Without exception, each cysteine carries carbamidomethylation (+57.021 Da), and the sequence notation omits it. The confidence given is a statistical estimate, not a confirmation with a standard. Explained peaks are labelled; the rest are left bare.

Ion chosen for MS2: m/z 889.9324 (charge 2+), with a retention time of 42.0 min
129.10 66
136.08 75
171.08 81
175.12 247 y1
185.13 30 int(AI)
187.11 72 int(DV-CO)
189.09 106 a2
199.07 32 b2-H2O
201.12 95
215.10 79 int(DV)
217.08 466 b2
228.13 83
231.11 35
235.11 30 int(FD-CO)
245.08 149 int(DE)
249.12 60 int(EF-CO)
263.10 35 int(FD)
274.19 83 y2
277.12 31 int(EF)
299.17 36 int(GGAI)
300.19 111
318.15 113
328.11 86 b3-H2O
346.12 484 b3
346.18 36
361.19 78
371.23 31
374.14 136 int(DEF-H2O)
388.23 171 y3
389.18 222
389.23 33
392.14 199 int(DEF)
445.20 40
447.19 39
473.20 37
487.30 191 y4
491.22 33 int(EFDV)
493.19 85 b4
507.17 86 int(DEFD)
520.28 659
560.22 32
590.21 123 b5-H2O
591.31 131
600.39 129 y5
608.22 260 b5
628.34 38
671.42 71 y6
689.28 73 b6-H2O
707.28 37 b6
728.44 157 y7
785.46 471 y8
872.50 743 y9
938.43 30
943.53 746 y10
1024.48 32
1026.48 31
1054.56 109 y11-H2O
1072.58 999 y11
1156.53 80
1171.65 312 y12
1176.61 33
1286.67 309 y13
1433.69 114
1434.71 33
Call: TDEFDVEASGGAIVNVR
Est. probability: 0.99
Modifications: none
Elemental formula: C75H119N21O29
Calculated monoisotopic mass: 1777.8483 Da
Precursor error: +1.1 ppm
Neutral mass: 1777.850 Da
Order not shown by the fragments: T1-D2

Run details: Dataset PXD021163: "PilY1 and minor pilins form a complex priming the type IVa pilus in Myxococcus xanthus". Sample species: Myxococcus xanthus DK 1622. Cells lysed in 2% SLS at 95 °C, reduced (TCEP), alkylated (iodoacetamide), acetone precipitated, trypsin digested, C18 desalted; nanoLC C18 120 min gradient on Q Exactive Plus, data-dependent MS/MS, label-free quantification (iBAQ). Sample conditions: strain: DK1622 derivative. Digest: trypsin.